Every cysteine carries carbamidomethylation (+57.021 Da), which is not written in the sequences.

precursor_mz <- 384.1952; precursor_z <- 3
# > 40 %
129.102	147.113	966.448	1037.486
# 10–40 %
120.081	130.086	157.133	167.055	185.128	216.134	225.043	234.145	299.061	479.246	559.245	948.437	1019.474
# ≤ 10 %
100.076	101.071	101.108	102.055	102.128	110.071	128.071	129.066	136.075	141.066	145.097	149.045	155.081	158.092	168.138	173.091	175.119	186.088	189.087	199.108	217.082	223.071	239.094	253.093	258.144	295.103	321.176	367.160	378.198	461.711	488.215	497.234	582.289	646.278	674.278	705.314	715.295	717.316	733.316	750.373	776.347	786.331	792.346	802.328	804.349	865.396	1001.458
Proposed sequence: IATDRDTGSSK
Match confidence: 0.99
Error: +1.0 ppm
Matched intensity: 68%
Bonds covered: 9 of 10
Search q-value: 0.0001
Assignments:
ion	m/z
y10	1037.486
y1-H2O	129.102
y9	966.448
y1	147.113
y10-H2O	1019.474
y1-NH3	130.086
a2	157.133
y2	234.145
y2-H2O	216.134
b2	185.128
y5	479.246
y9-H2O	948.437
y7	750.373
y8	865.396
AT-CO internal	145.097
AT internal	173.091
y3	321.176
y4	378.198
TD-CO internal	189.087
AT-H2O internal	155.081
Imm-K	101.108
TD internal	217.082

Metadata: Source organism: Danio rerio. Experimental condition: material: larval heads. Proteolysis was carried out with trypsin. Instrument = Q Exactive. Fragment m/z values are singly charged equivalents where a charge could be assigned, and as recorded otherwise.